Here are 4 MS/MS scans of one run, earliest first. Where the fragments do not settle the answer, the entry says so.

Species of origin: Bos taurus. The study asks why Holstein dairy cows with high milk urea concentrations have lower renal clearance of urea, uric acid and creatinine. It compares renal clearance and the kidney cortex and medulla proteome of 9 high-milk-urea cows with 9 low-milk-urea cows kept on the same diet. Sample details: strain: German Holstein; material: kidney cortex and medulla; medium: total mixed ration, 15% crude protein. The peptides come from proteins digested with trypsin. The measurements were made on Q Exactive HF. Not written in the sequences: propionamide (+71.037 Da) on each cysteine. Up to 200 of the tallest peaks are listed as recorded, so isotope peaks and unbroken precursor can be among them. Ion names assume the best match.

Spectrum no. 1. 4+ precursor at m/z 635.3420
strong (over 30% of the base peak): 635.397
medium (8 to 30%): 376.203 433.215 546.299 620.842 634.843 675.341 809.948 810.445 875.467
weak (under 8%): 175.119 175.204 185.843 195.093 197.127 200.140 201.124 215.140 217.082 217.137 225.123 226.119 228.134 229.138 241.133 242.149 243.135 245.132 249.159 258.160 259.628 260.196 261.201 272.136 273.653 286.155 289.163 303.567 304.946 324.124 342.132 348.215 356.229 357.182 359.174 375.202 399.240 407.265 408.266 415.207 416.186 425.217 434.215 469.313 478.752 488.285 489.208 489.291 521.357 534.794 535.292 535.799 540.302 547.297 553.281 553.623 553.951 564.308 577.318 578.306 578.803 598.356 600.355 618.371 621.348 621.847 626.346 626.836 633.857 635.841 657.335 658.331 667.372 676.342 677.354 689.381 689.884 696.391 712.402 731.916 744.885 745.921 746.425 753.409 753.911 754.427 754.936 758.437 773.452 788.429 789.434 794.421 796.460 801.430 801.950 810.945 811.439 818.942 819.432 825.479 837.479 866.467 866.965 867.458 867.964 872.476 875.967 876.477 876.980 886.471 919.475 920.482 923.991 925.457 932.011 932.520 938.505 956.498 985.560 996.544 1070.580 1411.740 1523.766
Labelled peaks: 175.12 y1, 200.14 a2, 201.12 int. IS, 215.14 int. IE-CO, 217.14 int. ML-CO, 225.12 int. IE-H2O, 228.13 b2, 229.14 b2 isotope, 242.15 int. QL, 243.14 int. IE, 245.13 int. ML, 272.14 y2-NH3, 273.65 y5 2+, 289.16 y2, 356.23 b3, 415.21 y4-H2O, 416.19 y4-NH3, 425.22 int. SSLH, 433.22 y4, 434.22 y4 isotope, 469.31 b4, 540.30 b14 3+, 546.30 y5, 547.30 y5 isotope, 598.36 b5, 657.34 y6-H2O, 675.34 y6, 676.34 y6 isotope, 689.38 b12 2+, 689.88 b12 2+ isotope, 712.40 b6, 745.92 b13 2+, 746.43 b13 2+ isotope, 788.43 y7, 789.43 y7 isotope, 801.43 b14-NH3 2+, 809.95 b14 2+, 810.45 b14 2+ isotope, 810.95 b14 2+ 2nd isotope, 825.48 b7, 866.47 b15-H2O 2+, 866.97 b15-NH3 2+, 875.47 b15 2+, 875.97 b15 2+ isotope, 876.48 b15 2+ 2nd isotope, 876.98 b15 2+ 3rd isotope, 919.48 y8, 920.48 y8 isotope, 932.01 b16 2+, 932.52 b16 2+ isotope
Candidate peptides:
1) INKIENISSLHQLQMLELGSNR picked at isotope +1 - 0.99
Backbone bonds with an ion: 15 of 21

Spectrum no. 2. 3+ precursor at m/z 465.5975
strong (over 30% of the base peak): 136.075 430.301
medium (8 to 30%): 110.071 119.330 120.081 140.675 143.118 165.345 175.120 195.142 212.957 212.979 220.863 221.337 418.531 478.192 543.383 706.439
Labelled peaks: 120.08 imm F, 136.08 imm Y, 430.30 y4, 478.19 b4, 543.38 y5, 706.44 y6
Candidate peptides:
1) FENSPLYIGLIK picked at isotope +1 - 0.85
2) something else - 0.15
Backbone bonds with an ion: 4 of 11

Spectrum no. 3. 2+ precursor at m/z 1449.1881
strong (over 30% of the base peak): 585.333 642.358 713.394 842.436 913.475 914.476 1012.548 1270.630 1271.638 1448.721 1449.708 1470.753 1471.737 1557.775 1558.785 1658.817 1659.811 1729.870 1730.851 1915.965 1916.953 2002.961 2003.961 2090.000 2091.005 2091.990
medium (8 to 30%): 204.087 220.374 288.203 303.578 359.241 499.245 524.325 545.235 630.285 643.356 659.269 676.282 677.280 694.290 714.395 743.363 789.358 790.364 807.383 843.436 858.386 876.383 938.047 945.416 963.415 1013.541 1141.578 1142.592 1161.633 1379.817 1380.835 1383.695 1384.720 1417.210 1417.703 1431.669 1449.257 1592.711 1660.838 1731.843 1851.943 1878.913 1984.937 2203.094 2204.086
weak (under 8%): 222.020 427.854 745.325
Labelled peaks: 288.20 y2, 359.24 y3, 545.24 b6-H2O, 585.33 y5, 642.36 y6, 643.36 y6 isotope, 676.28 b7-H2O, 677.28 b7-H2O isotope, 694.29 b7, 713.39 y7, 714.40 y7 isotope, 789.36 b8-H2O, 790.36 b8-H2O isotope, 807.38 b8, 842.44 y8, 843.44 y8 isotope, 876.38 b9-H2O, 913.48 y9, 914.48 y9 isotope, 963.42 b10-H2O, 1012.55 y10, 1141.58 y11, 1270.63 y12, 1271.64 y12 isotope, 1383.70 y13, 1470.75 y14, 1557.78 y15, 1558.79 y15 isotope, 1658.82 y16, 1659.81 y16 isotope, 1729.87 y17, 1915.97 y18, 1916.95 y18 isotope, 1984.94 y19-H2O, 2002.96 y19, 2003.96 y19 isotope, 2090.00 y20, 2091.01 y20 isotope, 2203.09 y21, 2204.09 y21 isotope
Candidate peptides:
1) SLGTGM(ox)MLSSWATSSIEEVAEAGPEAIR picked at isotope +1 - 0.80
2) SLGTGMM(ox)LSSWATSSIEEVAEAGPEAIR picked at isotope +1 - 0.15
Localization is not certain.

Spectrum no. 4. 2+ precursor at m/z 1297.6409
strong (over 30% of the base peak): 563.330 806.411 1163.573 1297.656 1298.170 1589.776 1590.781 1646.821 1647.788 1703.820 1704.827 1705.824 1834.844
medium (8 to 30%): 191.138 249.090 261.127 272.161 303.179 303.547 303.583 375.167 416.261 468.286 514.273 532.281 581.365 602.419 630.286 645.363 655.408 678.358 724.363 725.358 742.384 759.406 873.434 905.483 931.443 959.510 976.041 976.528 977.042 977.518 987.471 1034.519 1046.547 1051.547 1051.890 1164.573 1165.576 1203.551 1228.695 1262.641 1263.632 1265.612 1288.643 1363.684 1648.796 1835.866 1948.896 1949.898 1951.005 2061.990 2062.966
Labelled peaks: 261.13 int. LM(ox), 272.16 b3, 303.18 y2, 375.17 int. M(ox)LN, 416.26 y3, 514.27 b5-H2O, 532.28 b5, 563.33 y4, 581.37 b6-CH4SO, 645.36 b6, 678.36 y5, 742.38 b7-NH3, 759.41 b7, 806.41 y6, 873.43 b8-NH3, 905.48 y7, 987.47 b10-NH3, 1034.52 y8, 1163.57 y9, 1164.57 y9 isotope, 1165.58 y9 2nd isotope, 1262.64 y10, 1288.64 p-NH3 2+, 1363.68 y11, 1589.78 y13, 1590.78 y13 isotope, 1646.82 y14, 1703.82 y15, 1704.83 y15 isotope, 1705.82 y15 2nd isotope, 1834.84 y16, 1948.90 y17, 1949.90 y17 isotope, 2061.99 y18
Candidate peptides:
1) TGILM(ox)LNMGGPETVEEVQDFLQR picked at isotope +1 - 0.99
Backbone bonds with an ion: 17 of 22